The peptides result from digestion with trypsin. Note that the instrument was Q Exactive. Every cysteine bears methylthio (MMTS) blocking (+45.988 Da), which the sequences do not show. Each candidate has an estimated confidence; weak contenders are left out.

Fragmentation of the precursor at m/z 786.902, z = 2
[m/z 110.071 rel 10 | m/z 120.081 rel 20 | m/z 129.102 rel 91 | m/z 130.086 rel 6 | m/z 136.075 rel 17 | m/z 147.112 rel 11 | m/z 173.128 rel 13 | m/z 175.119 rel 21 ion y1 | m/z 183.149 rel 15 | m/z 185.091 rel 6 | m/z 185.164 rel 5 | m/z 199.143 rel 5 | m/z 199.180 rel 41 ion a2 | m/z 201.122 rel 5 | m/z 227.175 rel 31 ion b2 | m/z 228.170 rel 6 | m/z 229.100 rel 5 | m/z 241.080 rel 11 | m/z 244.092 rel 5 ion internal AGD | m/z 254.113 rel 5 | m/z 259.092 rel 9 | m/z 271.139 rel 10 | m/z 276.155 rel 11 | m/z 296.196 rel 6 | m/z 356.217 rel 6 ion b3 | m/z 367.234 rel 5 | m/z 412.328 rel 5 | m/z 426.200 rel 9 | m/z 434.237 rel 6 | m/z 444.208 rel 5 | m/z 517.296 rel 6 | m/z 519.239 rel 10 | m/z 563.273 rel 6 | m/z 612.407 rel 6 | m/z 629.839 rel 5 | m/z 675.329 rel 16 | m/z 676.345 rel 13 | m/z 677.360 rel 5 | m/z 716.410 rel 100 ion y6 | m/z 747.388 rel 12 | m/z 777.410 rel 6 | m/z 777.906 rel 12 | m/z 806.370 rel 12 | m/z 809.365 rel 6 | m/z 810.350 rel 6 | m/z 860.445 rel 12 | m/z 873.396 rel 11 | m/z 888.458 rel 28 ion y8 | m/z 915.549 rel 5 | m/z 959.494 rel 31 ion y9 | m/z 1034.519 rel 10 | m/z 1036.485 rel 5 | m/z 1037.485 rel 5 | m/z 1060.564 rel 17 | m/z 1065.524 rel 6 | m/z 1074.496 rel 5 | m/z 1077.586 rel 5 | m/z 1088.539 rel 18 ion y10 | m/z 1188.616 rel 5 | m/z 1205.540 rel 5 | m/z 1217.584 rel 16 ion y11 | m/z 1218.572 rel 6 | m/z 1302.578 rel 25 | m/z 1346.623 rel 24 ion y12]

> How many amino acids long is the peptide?
14 amino acid residues.

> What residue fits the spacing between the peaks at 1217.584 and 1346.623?
They sit 129.039 apart, and that matches glutamate (E) (residue mass 129.043).

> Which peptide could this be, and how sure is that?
{"IIEEEAGDPMSILR": "very high, 99%"}